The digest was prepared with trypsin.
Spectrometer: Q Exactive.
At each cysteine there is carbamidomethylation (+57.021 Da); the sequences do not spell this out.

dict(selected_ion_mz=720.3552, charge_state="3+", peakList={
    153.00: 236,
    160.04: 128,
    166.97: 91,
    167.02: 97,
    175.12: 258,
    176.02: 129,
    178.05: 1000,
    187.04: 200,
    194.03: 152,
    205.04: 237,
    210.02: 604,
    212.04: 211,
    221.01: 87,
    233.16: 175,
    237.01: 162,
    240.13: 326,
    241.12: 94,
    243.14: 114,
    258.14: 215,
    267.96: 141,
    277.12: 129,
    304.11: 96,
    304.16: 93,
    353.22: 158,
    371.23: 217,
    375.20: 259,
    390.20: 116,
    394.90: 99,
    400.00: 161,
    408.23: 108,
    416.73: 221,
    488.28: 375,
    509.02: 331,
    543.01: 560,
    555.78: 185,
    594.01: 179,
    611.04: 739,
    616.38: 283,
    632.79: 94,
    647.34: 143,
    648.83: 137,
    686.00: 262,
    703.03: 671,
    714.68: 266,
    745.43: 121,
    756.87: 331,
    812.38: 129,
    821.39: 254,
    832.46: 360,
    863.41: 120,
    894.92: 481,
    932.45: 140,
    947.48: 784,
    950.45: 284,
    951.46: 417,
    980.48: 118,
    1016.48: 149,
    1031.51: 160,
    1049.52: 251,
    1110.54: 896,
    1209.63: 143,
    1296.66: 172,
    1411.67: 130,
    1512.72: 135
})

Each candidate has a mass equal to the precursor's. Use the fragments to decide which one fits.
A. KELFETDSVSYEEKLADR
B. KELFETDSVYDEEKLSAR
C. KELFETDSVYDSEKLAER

Candidate C, KELFETDSVYDSEKLAER. Matches among the b and y ions: 18 for A, 21 for B and 26 for C.

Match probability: 0.98
Fragment annotation: 175.12 is y1, 304.16 is y2, 375.20 is y3, 488.28 is y4, 616.38 is y5, 745.43 is y6, 832.46 is y7, 416.73 is y7 2+, 947.48 is y8, 1110.54 is y9, 555.78 is y9 2+, 1209.63 is y10, 1296.66 is y11, 648.83 is y11 2+, 1411.67 is y12, 1512.72 is y13, 756.87 is y13 2+, 821.39 is y14 2+, 894.92 is y15 2+, 951.46 is y16 2+, 258.14 is b2, 371.23 is b3, 647.34 is b5, 863.41 is b7, 950.45 is b8, 1049.52 is b9, 812.38 is y14-H2O 2+, 240.13 is b2-H2O, 241.12 is b2-NH3, 353.22 is b3-H2O, 932.45 is b8-H2O, 1031.51 is b9-H2O, 714.68 is precursor-NH3 3+, 243.14 is internal EL, 277.12 is internal FE, 390.20 is internal ELF